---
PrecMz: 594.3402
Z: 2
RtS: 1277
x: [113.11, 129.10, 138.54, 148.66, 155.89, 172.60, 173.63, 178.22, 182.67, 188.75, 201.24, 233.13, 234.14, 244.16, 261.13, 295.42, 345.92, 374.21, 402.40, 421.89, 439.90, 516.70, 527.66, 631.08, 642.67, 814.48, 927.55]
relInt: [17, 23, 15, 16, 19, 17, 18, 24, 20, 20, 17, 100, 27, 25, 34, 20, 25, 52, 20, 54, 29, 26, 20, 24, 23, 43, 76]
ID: M[Oxidation]ILAAAQTKPK (confidence 0.90)
Formula: C52H94N14O15S; Intensity explained: 44%; Backbone bonds with an ion: 3 of 10; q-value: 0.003; From protein: Nitrilase/cyanide hydratase and apolipoprotein N-acyltransferase (Fjoh_4898, A5FA75); Protein's organism: Flavobacterium johnsoniae; Measured neutral mass: 1186.666 Da; Order not fixed by the main ion series: M1-I2, A4-K9, P10-K11
Annotated peaks: 129.10 -> y1-H2O+ | 233.13 -> a2+ | 244.16 -> y2+ | 261.13 -> b2+ | 374.21 -> b3+ | 814.48 -> y8+ | 927.55 -> y9+

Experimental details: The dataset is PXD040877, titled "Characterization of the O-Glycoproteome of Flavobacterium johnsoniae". Sample origin: Flavobacterium johnsoniae UW101. Proteolysis: trypsin. Source instrument: Orbitrap Fusion Lumos.